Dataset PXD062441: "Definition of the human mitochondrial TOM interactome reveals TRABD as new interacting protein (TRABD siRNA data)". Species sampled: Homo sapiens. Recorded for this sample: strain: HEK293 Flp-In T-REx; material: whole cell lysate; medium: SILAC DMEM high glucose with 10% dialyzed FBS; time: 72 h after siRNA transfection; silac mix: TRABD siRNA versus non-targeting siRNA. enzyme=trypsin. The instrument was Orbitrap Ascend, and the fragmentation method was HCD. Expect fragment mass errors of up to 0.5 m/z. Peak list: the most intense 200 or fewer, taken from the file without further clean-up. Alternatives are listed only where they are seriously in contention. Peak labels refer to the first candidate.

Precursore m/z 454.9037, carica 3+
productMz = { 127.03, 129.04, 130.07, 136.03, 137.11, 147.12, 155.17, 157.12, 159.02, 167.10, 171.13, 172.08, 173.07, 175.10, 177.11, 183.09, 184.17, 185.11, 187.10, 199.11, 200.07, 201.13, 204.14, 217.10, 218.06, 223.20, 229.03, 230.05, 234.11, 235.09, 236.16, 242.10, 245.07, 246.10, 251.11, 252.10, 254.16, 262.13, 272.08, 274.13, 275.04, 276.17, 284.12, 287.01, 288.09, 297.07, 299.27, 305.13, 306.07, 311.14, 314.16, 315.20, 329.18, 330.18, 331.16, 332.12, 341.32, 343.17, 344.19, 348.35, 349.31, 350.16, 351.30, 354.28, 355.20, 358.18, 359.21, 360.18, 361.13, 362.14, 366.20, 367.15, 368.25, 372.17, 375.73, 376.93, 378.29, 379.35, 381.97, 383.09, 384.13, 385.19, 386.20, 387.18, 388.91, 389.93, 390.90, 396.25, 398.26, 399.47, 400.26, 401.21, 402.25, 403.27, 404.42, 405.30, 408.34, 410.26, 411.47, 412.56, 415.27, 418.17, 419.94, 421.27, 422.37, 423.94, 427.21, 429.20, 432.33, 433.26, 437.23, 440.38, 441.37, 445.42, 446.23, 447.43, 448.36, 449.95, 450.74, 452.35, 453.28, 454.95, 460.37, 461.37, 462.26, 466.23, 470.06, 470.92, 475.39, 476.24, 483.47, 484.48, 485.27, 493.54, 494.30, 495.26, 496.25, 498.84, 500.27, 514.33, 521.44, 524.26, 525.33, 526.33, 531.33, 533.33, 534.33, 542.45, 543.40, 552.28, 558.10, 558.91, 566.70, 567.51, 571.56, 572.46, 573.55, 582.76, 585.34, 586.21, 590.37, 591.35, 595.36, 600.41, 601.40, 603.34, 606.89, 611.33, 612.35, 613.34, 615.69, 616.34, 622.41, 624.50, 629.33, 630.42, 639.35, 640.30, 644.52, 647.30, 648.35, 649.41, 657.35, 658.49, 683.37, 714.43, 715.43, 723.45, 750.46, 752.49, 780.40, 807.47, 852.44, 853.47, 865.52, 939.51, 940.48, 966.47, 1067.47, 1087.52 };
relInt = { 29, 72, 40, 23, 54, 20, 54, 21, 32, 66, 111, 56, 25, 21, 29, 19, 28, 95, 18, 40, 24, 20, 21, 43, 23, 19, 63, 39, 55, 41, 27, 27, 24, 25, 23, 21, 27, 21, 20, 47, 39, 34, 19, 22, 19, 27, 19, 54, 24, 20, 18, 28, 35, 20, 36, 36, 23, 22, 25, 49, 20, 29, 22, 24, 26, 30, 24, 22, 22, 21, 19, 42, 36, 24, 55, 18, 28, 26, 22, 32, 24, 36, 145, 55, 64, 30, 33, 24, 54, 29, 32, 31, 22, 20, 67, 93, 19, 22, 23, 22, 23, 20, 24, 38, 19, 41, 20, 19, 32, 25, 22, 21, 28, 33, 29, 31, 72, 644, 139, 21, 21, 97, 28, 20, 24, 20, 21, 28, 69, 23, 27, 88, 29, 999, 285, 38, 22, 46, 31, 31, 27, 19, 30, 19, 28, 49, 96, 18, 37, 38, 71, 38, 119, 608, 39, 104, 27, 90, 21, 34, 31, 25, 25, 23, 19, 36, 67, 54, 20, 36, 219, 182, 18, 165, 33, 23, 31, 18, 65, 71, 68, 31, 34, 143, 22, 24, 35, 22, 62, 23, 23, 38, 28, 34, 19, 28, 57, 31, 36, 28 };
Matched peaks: 155.17: y1+ +K[Label:13C(6)15N(2)], 385.19: y3+ +TE, 500.27: y4+ +D, 966.47: y8+, 1067.47: y9+ +T, 534.33: y9++, 582.76: y10++ +P, 171.13: a2+
Peptide candidates:
1) VVPTTDHIDTEK[Label:13C(6)15N(2)] (good)
Modifications: a heavy SILAC label on K12 | Formula: C52[13C]6H95N13[15N]2O22 | Precursor mass error: -1.9 ppm | Matched intensity: 5% | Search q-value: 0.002 | Source protein: TIP41-like protein (TIPRL, O75663) | Position in protein: 129-140 | Species: Homo sapiens | Measured neutral mass: 1361.689 Da